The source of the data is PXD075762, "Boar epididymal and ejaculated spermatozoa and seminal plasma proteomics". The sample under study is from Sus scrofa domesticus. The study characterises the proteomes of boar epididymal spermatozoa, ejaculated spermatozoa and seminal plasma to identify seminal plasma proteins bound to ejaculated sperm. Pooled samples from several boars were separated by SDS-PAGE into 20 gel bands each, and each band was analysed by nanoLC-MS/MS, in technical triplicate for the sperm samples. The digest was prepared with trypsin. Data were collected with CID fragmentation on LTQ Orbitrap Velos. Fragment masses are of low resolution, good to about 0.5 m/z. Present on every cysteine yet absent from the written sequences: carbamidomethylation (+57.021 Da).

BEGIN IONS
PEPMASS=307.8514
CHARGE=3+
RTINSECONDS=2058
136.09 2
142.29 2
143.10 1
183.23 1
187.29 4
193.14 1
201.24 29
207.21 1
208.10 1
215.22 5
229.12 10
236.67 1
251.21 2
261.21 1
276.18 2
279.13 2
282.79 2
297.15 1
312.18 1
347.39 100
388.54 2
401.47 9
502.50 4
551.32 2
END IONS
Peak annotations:
mz,ion
201.24,a2
229.12,y2 or b2
279.13,b5(2+)
347.39,y6(2+) or b6(2+)
Candidates:
* DILLTHIP, probability 70%
* none of these, probability 30%